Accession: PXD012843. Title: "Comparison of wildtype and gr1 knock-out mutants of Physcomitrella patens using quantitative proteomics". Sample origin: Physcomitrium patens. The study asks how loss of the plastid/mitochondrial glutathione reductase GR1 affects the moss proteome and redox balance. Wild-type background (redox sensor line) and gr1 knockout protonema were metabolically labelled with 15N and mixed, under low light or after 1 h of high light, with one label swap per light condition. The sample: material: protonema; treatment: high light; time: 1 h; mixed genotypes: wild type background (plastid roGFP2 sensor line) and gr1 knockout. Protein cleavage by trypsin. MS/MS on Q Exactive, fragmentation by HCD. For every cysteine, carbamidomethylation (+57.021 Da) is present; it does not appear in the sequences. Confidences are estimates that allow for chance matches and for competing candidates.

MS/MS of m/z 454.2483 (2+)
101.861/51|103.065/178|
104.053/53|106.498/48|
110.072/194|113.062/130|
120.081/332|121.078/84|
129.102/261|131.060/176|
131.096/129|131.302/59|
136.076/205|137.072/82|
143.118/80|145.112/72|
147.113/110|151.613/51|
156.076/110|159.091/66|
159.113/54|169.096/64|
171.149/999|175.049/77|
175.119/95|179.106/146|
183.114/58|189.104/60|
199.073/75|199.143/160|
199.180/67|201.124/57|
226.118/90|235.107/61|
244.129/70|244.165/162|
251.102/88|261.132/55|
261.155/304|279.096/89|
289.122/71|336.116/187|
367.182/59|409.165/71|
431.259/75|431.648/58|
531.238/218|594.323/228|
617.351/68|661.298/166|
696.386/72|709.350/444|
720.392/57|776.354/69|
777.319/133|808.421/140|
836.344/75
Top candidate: VVDYGINK
Estimated probability: 0.99
Other possibilities: none in contention
Mods: none; Precursor mass error: +1.1 ppm; Explained intensity: 42%; Bond coverage: 6 of 7
Identified fragments: y1+ = 147.113, y2+ = 261.155, y4+ = 431.259, y5+ = 594.323, y6+ = 709.350, y7+ = 808.421, b2+ = 199.143, y1-H2O+ = 129.102, y2-NH3+ = 244.129, a2+ = 171.149, int. DYG = 336.116, immonium Y = 136.076